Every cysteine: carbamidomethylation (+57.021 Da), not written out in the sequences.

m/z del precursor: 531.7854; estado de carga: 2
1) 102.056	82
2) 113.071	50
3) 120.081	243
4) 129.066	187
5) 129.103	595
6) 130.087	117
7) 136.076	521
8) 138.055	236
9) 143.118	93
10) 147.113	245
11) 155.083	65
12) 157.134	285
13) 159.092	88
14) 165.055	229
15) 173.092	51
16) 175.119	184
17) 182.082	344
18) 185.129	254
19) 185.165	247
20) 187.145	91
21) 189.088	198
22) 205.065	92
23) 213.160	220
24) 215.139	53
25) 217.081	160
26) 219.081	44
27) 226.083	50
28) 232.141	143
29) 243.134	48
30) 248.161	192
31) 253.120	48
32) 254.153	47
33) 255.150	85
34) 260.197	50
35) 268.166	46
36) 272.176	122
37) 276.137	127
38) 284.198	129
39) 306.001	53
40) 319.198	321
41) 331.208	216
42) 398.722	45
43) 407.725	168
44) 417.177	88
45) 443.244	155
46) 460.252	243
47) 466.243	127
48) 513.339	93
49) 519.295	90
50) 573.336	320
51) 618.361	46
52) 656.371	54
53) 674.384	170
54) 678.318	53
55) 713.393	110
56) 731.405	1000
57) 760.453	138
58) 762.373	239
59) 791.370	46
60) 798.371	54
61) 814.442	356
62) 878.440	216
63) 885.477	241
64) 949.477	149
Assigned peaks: 175.119 y1 +R, 232.141 y2 +G, 331.208 y3 +V, 460.252 y4 +E, 573.336 y5 +L, 674.384 y6 +T, 731.405 y7 +G, 878.440 y8 +M(ox), 949.477 y9 +A, 185.129 b2 +IA, 656.371 y6-H2O, 713.393 y7-H2O, 814.442 y8-CH4SO, 885.477 y9-CH4SO, 268.166 b3-CH4SO, 157.134 a2, 102.056 immonium E
Proposed sequence: IAM(ox)GTLEVGR (prob. 0.99)
Modifications: oxidation on M3
Error: +2.2 ppm
Bond coverage: 9 of 9
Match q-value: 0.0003
Residues the ladder does not order: none

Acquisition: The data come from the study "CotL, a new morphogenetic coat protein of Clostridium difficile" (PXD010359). The biological source of the sample is Clostridioides difficile 630. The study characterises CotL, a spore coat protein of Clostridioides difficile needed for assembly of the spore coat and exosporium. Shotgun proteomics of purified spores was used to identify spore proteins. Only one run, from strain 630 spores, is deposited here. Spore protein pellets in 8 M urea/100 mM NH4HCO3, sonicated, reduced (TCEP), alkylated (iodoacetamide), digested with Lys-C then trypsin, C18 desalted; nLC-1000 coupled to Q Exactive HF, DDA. Sample conditions: strain: 630; material: spores; extract: total spore proteins, urea 8 M. Protease used: trypsin. Mass spectrometer Q Exactive HF, fragmentation HCD.